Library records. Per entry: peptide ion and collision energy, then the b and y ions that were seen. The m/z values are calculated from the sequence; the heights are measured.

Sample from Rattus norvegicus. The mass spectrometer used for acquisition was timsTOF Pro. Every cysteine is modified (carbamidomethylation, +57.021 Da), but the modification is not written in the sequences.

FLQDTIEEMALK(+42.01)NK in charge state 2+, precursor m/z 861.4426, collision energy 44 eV
(1574.809, 61) y13
(1461.729, 23) b12
(1461.725, 33) y12
(1333.667, 35) y11
(1291.624, 9) b11
(1218.640, 28) y10
(1178.540, 25) b10
(1117.592, 64) y9
(1107.503, 58) b9
(1004.508, 48) y8
(976.462, 37) b8
(875.466, 74) y7
(847.420, 55) b7
(746.423, 74) y6
(718.377, 52) b6
(615.382, 99) y5
(605.293, 62) b5
(544.345, 100) y4
(504.245, 67) b4
(431.261, 61) y3
(389.218, 37) b3
(261.160, 68) b2
(261.156, 72) y2

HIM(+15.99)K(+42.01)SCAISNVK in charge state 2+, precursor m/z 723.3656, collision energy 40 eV
(1299.618, 45) b11
(1200.550, 12) b10
(1195.581, 42) y10
(1086.507, 36) b9
(1048.546, 25) y9
(999.475, 29) b8
(886.391, 67) b7
(878.440, 62) y8
(815.354, 46) b6
(791.408, 42) y7
(655.323, 49) b5
(631.377, 97) y6
(568.291, 61) b4
(560.340, 56) y5
(447.256, 42) y4
(398.186, 55) b3
(360.224, 64) y3
(251.150, 100) b2
(246.181, 53) y2

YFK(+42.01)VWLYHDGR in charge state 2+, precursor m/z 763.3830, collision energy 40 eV
(1294.625, 11) b9
(1215.627, 40) y9
(1179.599, 9) b8
(1045.521, 66) y8
(1042.540, 45) b7
(946.453, 100) y7
(879.476, 38) b6
(766.392, 62) b5
(760.374, 87) y6
(647.290, 98) y5
(580.313, 70) b4
(484.226, 56) y4
(481.245, 97) b3
(347.167, 72) y3
(311.139, 83) b2
(232.140, 54) y2

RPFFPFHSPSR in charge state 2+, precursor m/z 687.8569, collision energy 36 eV
(1218.605, 47) y10
(1121.553, 64) y9
(1016.510, 51) b8
(974.484, 62) y8
(929.478, 10) b7
(827.416, 11) y7
(792.419, 56) b6
(730.363, 10) y6
(583.295, 57) y5
(548.298, 18) b4
(359.204, 100) y3

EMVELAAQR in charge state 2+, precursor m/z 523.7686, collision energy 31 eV
(786.447, 77) y7
(687.378, 100) y6
(558.336, 42) y5
(445.252, 41) y4
(374.215, 26) y3
(360.159, 55) b3
(261.090, 74) b2

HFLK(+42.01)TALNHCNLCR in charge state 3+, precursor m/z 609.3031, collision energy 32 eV
(1258.578, 16) y10
(1086.493, 38) y8
(973.409, 53) y7
(967.536, 37) b8
(859.366, 29) y6
(853.493, 35) b7
(844.922, 100) y13++
(771.387, 76) y12++
(740.409, 35) b6
(722.307, 23) y5
(714.845, 47) y11++
(689.838, 76) b11++
(669.372, 47) b5
(632.816, 39) b10++
(629.793, 44) y10++
(579.269, 54) y9++
(568.324, 41) b4
(562.277, 39) y4
(552.801, 42) b9++
(543.750, 48) y8++
(430.187, 45) y6++
(427.250, 20) b7++
(398.219, 33) b3
(335.190, 71) b5++
(335.150, 36) y2
(285.135, 40) b2

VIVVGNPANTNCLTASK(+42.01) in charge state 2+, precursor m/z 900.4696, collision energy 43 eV
(1524.784, 50) b15
(1453.747, 18) b14
(1389.643, 15) y13
(1352.699, 41) b13
(1332.621, 25) y12
(1239.615, 15) b12
(1218.578, 77) y11
(1121.526, 43) y10
(1079.584, 25) b11
(1050.488, 35) y9
(965.541, 24) b10
(936.445, 79) y8
(864.494, 37) b9
(835.398, 58) y7
(750.451, 22) b8
(721.355, 27) y6
(679.414, 17) b7
(582.361, 46) b6
(561.324, 45) y5
(468.318, 54) b5
(448.240, 100) y4
(411.297, 69) b4
(347.193, 83) y3
(312.228, 41) b3
(276.155, 92) y2

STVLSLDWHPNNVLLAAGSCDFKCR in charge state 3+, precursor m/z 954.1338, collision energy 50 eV
(1463.728, 6) b13
(1397.666, 32) y12
(1287.123, 33) y22++
(1284.582, 17) y11
(1230.581, 74) y21++
(1187.065, 24) y20++
(1171.498, 32) y10
(1130.523, 24) y19++
(1100.461, 23) y9
(1073.010, 44) y18++
(1039.521, 6) b9
(1029.424, 46) y8
(979.970, 48) y17++
(972.403, 37) y7
(944.999, 16) b18++
(911.440, 38) y16++
(902.462, 19) b8
(885.371, 22) y6
(862.914, 31) y15++
(788.910, 47) b14++
(732.367, 34) b13++
(716.383, 36) b7
(682.833, 36) b12++
(642.795, 29) y11++
(610.313, 21) y4
(601.356, 32) b6
(586.253, 28) y10++
(550.734, 23) y9++
(488.271, 51) b5
(486.705, 64) y7++
(463.245, 11) y3
(443.189, 6) y6++
(401.239, 100) b4
(335.150, 23) y2
(288.155, 28) b3

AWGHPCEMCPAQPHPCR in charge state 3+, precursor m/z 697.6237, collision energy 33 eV
(1425.550, 16) b12
(1129.401, 39) b9
(969.371, 44) b8
(962.463, 43) y8
(917.374, 54) y15++
(865.410, 62) y7
(838.330, 20) b7
(830.334, 44) b14++
(820.333, 80) y13++
(794.373, 34) y6
(771.807, 36) y12++
(713.279, 69) b12++
(709.287, 65) b6
(666.314, 100) y5
(649.249, 73) b11++
(627.270, 48) y10++
(613.731, 79) b10++
(569.261, 44) y4
(565.204, 49) b9++
(561.750, 65) y9++
(433.208, 43) y7++
(432.202, 63) y3
(419.669, 65) b7++
(333.661, 73) y5++
(258.124, 31) b2

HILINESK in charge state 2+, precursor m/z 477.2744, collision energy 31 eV
(816.483, 17) y7
(807.436, 24) b7
(720.404, 32) b6
(703.398, 100) y6
(591.361, 63) b5
(590.314, 89) y5
(477.318, 80) b4
(477.230, 39) y4
(364.234, 34) b3
(363.187, 47) y3
(251.150, 34) b2
(234.145, 53) y2

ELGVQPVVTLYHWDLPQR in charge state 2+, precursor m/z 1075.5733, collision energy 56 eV
(1637.832, 10) b14
(1623.864, 42) y13
(1526.811, 23) y12
(1427.743, 25) y11
(1227.627, 22) y9
(1114.543, 43) y8
(951.480, 49) y7
(923.520, 83) b9
(822.472, 64) b8
(814.421, 46) y6
(527.282, 21) b5
(513.314, 54) y4
(400.230, 100) y3
(399.224, 42) b4
(300.155, 84) b3

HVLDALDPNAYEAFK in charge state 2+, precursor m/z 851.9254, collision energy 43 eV
(1466.716, 8) y13
(1238.605, 30) y11
(1167.568, 11) y10
(1054.484, 49) y9
(939.457, 43) y8
(764.394, 71) b7
(649.367, 100) b6
(536.283, 92) b5
(465.246, 56) b4
(365.218, 8) y3
(350.219, 68) b3
(237.135, 94) b2

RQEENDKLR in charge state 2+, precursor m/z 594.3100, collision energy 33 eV
(1031.512, 32) y8
(1013.501, 49) b8
(903.453, 18) y7
(900.417, 44) b7
(774.410, 47) y6
(772.322, 100) b6
(657.295, 14) b5
(645.368, 25) y5
(543.252, 64) b4
(416.298, 44) y3
(414.210, 42) b3
(288.203, 92) y2